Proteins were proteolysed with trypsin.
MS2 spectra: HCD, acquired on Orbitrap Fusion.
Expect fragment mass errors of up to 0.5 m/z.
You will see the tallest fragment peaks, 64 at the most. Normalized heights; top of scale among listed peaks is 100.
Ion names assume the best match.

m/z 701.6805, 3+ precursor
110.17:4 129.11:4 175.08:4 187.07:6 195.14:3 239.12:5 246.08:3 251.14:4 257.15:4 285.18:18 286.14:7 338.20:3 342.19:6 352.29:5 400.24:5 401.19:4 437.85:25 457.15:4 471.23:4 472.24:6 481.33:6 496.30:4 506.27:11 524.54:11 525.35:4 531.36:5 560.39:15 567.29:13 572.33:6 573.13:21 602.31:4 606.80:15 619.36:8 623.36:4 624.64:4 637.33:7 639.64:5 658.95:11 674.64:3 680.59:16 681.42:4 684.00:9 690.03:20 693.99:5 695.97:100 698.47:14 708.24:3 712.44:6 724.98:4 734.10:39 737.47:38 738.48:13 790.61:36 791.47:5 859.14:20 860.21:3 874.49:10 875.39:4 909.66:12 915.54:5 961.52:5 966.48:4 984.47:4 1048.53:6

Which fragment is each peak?
| m/z | ion |
|---|---|
| 175.08 | y1 +R |
| 338.20 | y2 +Y |
| 567.29 | y4 +TQ |
| 680.59 | y5 +L |
| 737.47 | y6 +G |
| 874.49 | y7 +H |
| 437.85 | y7(2+) |
| 961.52 | y8 +S |
| 481.33 | y8(2+) |
| 1048.53 | y9 +S |
| 560.39 | y10(2+) +A |
| 698.47 | y12(2+) +FE |
| 734.10 | y13(2+) +A |
| 790.61 | y14(2+) +L |
| 859.14 | y15(2+) +H |
| 573.13 | y15(3+) |
| 909.66 | y16(2+) +T |
| 658.95 | y18(3+) +GV |
| 187.07 | b2 +EG |
| 637.33 | b6 |
| 984.47 | b9 +AFE |
| 684.00 | b13(2+) |
| 712.44 | b14(2+) +G |
| 506.27 | b5-H2O |
| 619.36 | b6-H2O |
| 966.48 | b9-H2O |
| 496.30 | a5 |
| 695.97 | precursor-H2O(3+) |
| 110.17 | imm H |
| 681.42 | y5 isotope |
| 738.48 | y6 isotope |
| 875.39 | y7 isotope |

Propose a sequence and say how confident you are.
EGVTHLAFEASSHGLTQYR (high)

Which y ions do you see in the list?
y1, y2, y4, y5, y6, y7, y8, y9, y10, y12, y13, y14, y15, y16 and y18.

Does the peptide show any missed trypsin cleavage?
Zero missed sites.